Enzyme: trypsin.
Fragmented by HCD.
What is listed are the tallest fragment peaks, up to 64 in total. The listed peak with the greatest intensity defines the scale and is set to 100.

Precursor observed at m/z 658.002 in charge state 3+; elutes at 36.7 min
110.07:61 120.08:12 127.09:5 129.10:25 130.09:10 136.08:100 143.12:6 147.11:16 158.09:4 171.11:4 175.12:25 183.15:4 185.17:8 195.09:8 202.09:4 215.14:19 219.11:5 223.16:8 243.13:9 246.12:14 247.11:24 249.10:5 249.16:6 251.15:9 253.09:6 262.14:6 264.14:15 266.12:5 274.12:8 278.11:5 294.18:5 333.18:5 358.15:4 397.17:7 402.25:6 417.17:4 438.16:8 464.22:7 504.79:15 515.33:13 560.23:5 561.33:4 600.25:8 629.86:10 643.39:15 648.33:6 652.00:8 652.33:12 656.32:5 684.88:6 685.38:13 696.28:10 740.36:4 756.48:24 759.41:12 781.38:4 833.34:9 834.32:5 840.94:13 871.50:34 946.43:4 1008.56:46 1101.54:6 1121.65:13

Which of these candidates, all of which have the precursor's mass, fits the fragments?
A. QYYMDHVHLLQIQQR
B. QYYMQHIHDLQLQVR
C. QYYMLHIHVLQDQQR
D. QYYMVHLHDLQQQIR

B fits best.

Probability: 99%
Fragment assignments: H immonium at 110.07, Y immonium at 136.08, y1-NH3 at 158.09, y1 at 175.12, internal HI-CO at 223.16, internal HI at 251.15, internal HD at 253.09, a2 at 264.14, internal QH at 266.12, b2-H2O at 274.12, internal MQH at 397.17, y3 at 402.25, b6-H2O++ at 417.17, b3-NH3 at 438.16, y8++ at 504.79, y4 at 515.33, internal YMQH at 560.23, y9++ at 561.33, b9-NH3++ at 600.25, y10++ at 629.86, y5 at 643.39, precursor-H2O+++ at 652.00, precursor-NH3+++ at 652.33, y11-H2O++ at 684.88, y11-NH3++ at 685.38, b5-H2O at 696.28, y6 at 756.48, y12++ at 759.41, b6-H2O at 833.34, b6-NH3 at 834.32, y13++ at 840.94, y7 at 871.50, b7-H2O at 946.43, y8 at 1008.56, y9 at 1121.65